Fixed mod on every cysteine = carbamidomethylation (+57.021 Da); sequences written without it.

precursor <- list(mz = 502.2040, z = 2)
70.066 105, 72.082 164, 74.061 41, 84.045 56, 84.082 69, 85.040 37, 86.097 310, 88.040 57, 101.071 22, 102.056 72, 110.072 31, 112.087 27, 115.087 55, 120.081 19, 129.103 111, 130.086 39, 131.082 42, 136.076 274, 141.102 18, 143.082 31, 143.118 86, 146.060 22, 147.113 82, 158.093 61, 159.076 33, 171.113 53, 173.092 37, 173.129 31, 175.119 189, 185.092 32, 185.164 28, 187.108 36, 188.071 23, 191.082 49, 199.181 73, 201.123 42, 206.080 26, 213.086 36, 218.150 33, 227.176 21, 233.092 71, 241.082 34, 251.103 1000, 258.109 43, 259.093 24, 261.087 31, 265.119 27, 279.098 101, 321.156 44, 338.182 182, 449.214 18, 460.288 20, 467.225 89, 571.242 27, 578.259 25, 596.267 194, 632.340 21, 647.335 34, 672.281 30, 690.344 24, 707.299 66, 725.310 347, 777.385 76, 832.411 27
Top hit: DYEEEYR
Conf.: 0.99
Mods: none
Calculated mass: 1002.3931 Da
Precursor error: +0.4 ppm
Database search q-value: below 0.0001
Protein: WGR domain protein (MXAN_2892, Q1D8C0)
Taxon: Myxococcus xanthus
Order not shown by the fragments: D1-Y2
Ions assigned: 175.119 -> y1+; 338.182 -> y2+; 467.225 -> y3+; 596.267 -> y4+; 725.310 -> y5+; 279.098 -> b2+; 158.093 -> y1-NH3+; 321.156 -> y2-NH3+; 449.214 -> y3-H2O+; 578.259 -> y4-H2O+; 707.299 -> y5-H2O+; 261.087 -> b2-H2O+; 88.040 -> a1+; 251.103 -> a2+; 241.082 -> int. EE-H2O; 259.093 -> int. EE; 84.045 -> E-H2O immonium; 102.056 -> E immonium; 112.087 -> R-NH3 immonium; 136.076 -> Y immonium

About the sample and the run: The sample was sourced from Myxococcus xanthus DK 1622. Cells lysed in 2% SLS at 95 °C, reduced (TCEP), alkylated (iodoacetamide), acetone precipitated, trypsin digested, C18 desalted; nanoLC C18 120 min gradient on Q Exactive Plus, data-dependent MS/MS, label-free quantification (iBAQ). Recorded for this sample: strain: DK1622 derivative. Proteolysis: trypsin.